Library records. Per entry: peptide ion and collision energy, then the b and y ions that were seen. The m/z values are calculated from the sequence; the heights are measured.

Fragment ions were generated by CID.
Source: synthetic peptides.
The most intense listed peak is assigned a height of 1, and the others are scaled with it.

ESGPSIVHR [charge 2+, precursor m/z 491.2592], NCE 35
411.246  1.00 y3, 383.222  0.78 y7++, 312.178  0.44 y2, 426.738  0.44 y8++, 175.119  0.33 y1
354.711  0.33 y6++, 524.330  0.22 y4, 611.362  0.22 y5, 708.415  0.11 y6, 765.437  0.11 y7
807.400  0.11 b8

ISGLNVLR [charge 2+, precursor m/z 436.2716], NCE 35
671.420  1.00 y6, 697.424  0.47 b7, 758.452  0.37 y7, 201.123  0.32 b2, 175.119  0.22 y1
336.214  0.19 y6++, 501.314  0.16 y4, 379.730  0.15 y7++, 371.229  0.05 b4, 614.398  0.05 y5
584.340  0.04 b6, 258.145  0.02 b3, 387.271  0.02 y3

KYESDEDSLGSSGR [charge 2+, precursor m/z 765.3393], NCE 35
663.342  1.00 y7, 1109.471  0.70 y11, 907.412  0.59 y9, 1238.513  0.59 y12, 1401.576  0.58 y13
867.337  0.52 b7, 463.226  0.31 y5, 623.267  0.30 b5, 778.369  0.30 y8, 1022.439  0.24 y10
1067.453  0.16 b9, 576.310  0.14 y6, 421.208  0.09 b3, 752.310  0.09 b6, 292.166  0.08 b2
701.292  0.08 y13++, 406.204  0.07 y4, 606.257  0.06 b11++, 319.172  0.05 y3, 954.369  0.04 b8
1124.474  0.04 b10, 1211.506  0.04 b11, 508.240  0.03 b4, 1298.538  0.02 b12, 477.688  0.01 b8++
1355.560  0.01 b13

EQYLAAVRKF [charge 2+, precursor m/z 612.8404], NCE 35
691.425  1.00 y6, 620.388  0.60 y5, 402.758  0.57 y7++, 530.301  0.47 b9++, 548.319  0.43 y9++
804.509  0.43 y7, 484.290  0.40 y8++, 549.351  0.40 y4, 967.572  0.40 y8, 450.282  0.33 y3
258.108  0.17 b2, 421.172  0.17 b3, 931.500  0.17 b8, 294.181  0.13 y2, 466.253  0.13 b8++
534.256  0.10 b4, 1059.595  0.10 b9, 676.330  0.07 b6, 1095.631  0.07 y9, 310.698  0.03 y5++
346.216  0.03 y6++, 775.398  0.03 b7

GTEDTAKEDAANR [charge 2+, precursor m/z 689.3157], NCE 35
546.263  1.00 y5, 675.306  0.96 y6, 803.401  0.90 y7, 947.395  0.80 b9, 431.236  0.77 y4
874.438  0.61 y8, 488.246  0.54 y9++, 610.281  0.43 y11++, 975.485  0.24 y9, 575.231  0.19 b6
832.368  0.19 b8, 602.260  0.13 b12++, 1090.512  0.13 y10, 504.194  0.10 b5, 360.199  0.09 y3
402.204  0.09 y7++, 403.146  0.06 b4, 703.326  0.06 b7, 288.119  0.04 b3, 1018.432  0.04 b10
1203.512  0.04 b12, 1219.555  0.04 y11, 437.723  0.03 y8++, 474.201  0.03 b9++, 1089.469  0.03 b11
289.162  0.01 y2, 338.156  0.01 y6++

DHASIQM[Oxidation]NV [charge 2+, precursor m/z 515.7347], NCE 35
507.223  1.00 y4, 457.195  0.43 b8++, 799.340  0.13 b7, 652.305  0.12 b6, 379.165  0.11 y3
232.129  0.05 y2, 253.093  0.03 b2, 400.174  0.03 b7++, 524.246  0.03 b5, 913.383  0.03 b8
915.435  0.03 y8, 324.130  0.02 b3, 411.162  0.02 b4, 778.376  0.02 y7, 620.307  0.01 y5

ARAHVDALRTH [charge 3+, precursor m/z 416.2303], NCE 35
325.672  1.00 b6++, 436.242  1.00 b4, 712.374  0.52 y6, 597.347  0.43 y5, 406.225  0.38 y7++
299.183  0.36 b3, 546.307  0.33 b10++, 526.310  0.23 y4, 268.159  0.20 b5++, 361.191  0.20 b7++
156.077  0.18 y1, 218.624  0.16 b4++, 650.337  0.16 b6, 356.690  0.11 y6++, 495.783  0.08 b9++
535.310  0.07 b5, 510.273  0.05 y9++, 257.124  0.03 y2, 263.658  0.03 y4++, 474.754  0.03 y8++
811.442  0.03 y7, 228.146  0.02 b2, 588.323  0.02 y10++, 721.374  0.02 b7

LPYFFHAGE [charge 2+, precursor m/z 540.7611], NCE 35
484.219  1.00 y8++, 870.378  0.22 y7, 707.315  0.15 y6, 560.246  0.09 y5, 967.431  0.08 y8
435.693  0.07 y7++, 467.235  0.06 b8++, 805.403  0.06 b6, 403.205  0.05 b6++, 438.724  0.04 b7++
211.144  0.03 b2, 413.178  0.03 y4, 276.119  0.02 y3, 374.207  0.02 b3, 876.440  0.02 b7
205.082  0.01 y2, 668.344  0.01 b5

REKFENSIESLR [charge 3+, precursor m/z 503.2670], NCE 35
617.362  1.00 y5, 704.394  1.00 y6, 690.357  0.44 b5, 345.682  0.41 b5++, 818.437  0.41 y7
402.704  0.33 b6++, 414.246  0.33 b3, 286.151  0.22 b2, 281.161  0.15 b4++, 288.203  0.15 y2
375.235  0.15 y3, 446.220  0.15 b7++, 561.314  0.15 b4, 474.243  0.11 y8++, 804.400  0.11 b6
611.825  0.07 y10++, 667.341  0.07 b11++, 309.184  0.04 y5++, 352.701  0.04 y6++, 409.722  0.04 y7++
547.777  0.04 y9++, 610.799  0.04 b10++, 676.346  0.04 y11++, 891.432  0.04 b7

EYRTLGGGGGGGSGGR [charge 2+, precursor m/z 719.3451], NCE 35
654.824  1.00 y15++, 775.344  0.15 y11, 989.476  0.10 y13, 888.428  0.07 y12, 449.214  0.03 b3
661.301  0.03 y9, 663.346  0.03 b5, 573.292  0.02 y14++, 604.280  0.02 y8, 1263.571  0.02 b15
490.237  0.01 y6, 547.258  0.01 y7, 632.289  0.01 b15++, 777.389  0.01 b7, 1005.475  0.01 b11
1149.528  0.01 b13

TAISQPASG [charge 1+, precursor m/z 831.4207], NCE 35
501.267  1.00 b5, 331.161  0.68 y4, 756.389  0.63 b8, 669.357  0.20 b7, 546.252  0.16 y6
659.336  0.14 y7, 286.176  0.09 b3, 459.220  0.08 y5, 373.208  0.06 b4, 598.320  0.05 b6
234.108  0.01 y3

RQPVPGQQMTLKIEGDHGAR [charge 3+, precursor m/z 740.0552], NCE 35
889.965  1.00 b16++, 440.236  0.99 y4, 854.411  0.52 y8, 891.480  0.51 b8, 481.288  0.49 b4
1022.520  0.29 b9, 612.285  0.26 y6, 803.940  0.24 b14++, 982.506  0.23 y9, 1236.652  0.21 b11
869.439  0.15 y16++, 763.421  0.10 b7, 958.494  0.10 b17++, 562.287  0.09 b10++, 1123.568  0.09 b10
548.299  0.08 y10++, 728.372  0.08 y13++, 1095.591  0.08 y10, 491.757  0.07 y9++, 967.499  0.07 y18++
1196.638  0.07 y11, 446.243  0.06 b8++, 511.764  0.06 b9++, 1031.529  0.06 y19++, 664.343  0.05 y12++
285.167  0.04 b2, 618.830  0.04 b11++, 682.877  0.04 b12++, 303.178  0.03 y3, 382.220  0.03 b3
427.709  0.03 y8++, 555.263  0.03 y5, 635.362  0.03 b6, 832.451  0.03 b15++, 1364.747  0.03 b12
598.823  0.02 y11++, 918.973  0.02 y17++, 987.005  0.02 b18++, 1327.679  0.02 y12, 371.167  0.01 y7++
578.341  0.01 b5, 792.402  0.01 y14++, 820.912  0.01 y15++